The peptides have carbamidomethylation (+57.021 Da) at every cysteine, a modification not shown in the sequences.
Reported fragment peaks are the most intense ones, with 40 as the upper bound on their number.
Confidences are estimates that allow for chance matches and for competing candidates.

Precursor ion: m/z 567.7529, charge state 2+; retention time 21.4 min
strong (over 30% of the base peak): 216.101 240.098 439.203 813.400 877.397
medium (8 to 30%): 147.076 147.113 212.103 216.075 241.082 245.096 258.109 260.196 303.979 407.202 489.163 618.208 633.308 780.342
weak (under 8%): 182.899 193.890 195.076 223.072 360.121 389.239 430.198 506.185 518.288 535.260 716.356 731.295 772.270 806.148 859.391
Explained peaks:
147.11: y1 +K
260.20: y2 +L
389.24: y3 +E
633.31: y5 +DE
780.34: y6 +M(+15.99)
877.40: y7 +P
439.20: y7^2+
258.11: b2 +EQ
813.40: y7-CH4SO
859.39: y7-H2O
407.20: y7-CH4SO^2+
430.20: y7-H2O^2+
240.10: b2-H2O
241.08: b2-NH3
245.10: internal PM(+15.99)
360.12: internal PM(+15.99)D
489.16: internal PM(+15.99)DE
618.21: internal PM(+15.99)DEE
731.30: internal PM(+15.99)DEEL
ID: EQPM(+15.99)DEELK
Estimated confidence: confident, 99%
Calculated mass: 1133.4911 Da; Neutral mass: 1133.491 Da

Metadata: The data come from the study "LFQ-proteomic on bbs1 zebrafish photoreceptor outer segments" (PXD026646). The biological material was derived from Danio rerio. The sample: material: photoreceptor outer segments (retina); genotype: wild type sibling; time: adult, 5 months; extract: sucrose gradient enriched outer segments. The sample was digested using trypsin. Fragmentation: HCD; instrument: Q Exactive HF.